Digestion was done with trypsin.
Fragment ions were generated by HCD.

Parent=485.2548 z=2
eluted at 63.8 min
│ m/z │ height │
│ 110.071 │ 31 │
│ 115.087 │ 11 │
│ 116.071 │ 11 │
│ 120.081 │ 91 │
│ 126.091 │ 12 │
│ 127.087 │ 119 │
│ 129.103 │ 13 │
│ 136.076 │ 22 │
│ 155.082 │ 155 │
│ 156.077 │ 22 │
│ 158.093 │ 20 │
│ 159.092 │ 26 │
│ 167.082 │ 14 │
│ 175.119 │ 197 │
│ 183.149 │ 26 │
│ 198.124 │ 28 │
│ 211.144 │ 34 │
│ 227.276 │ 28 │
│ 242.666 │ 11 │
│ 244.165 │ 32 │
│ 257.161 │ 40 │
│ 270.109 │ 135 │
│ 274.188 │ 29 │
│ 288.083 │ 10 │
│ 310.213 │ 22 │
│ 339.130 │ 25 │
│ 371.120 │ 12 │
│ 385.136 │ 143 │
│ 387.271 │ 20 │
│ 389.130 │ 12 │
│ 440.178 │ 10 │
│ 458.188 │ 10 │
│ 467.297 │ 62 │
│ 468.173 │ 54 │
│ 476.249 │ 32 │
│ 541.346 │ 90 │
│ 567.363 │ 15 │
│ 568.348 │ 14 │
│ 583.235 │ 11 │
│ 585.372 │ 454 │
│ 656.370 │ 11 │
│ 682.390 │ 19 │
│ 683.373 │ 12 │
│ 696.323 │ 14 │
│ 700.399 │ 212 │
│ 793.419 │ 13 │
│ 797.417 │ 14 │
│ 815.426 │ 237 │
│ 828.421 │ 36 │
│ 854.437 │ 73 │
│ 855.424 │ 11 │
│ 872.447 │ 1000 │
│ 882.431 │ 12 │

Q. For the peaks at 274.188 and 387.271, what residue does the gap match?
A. Taking the difference yields 113.083, in agreement with leucine or isoleucine (L/I), residue mass 113.084.

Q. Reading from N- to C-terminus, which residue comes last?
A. R (arginine).

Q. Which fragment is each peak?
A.
mz,ion
175.119,y1 +R
274.188,y2 +V
387.271,y3 +I
242.666,y4++ +P
585.372,y5 +T
700.399,y6 +D
815.426,y7 +D
872.447,y8 +G
155.082,b2 +PG
270.109,b3 +D
385.136,b4 +D
583.235,b6 +TP
696.323,b7 +I
158.093,y1-NH3
257.161,y2-NH3
467.297,y4-NH3
567.363,y5-H2O
568.348,y5-NH3
682.390,y6-H2O
683.373,y6-NH3
797.417,y7-H2O
854.437,y8-H2O
855.424,y8-NH3
468.173,b5-H2O
127.087,a2
476.249,p-H2O++
183.149,PI-CO internal
211.144,PI internal
288.083,GDD internal
310.213,PIV internal
389.130,GDDT internal

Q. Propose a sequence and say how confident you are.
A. PGDDTPIVR
Confidence: 99%

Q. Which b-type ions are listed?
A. b2, b3, b4, b6 and b7.

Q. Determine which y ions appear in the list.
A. y1, y2, y3, y4, y5, y6, y7 and y8.

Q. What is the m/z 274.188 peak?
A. You are looking at y2 at m/z 274.188, which corresponds to the last 2 residues (VR), charge 1+.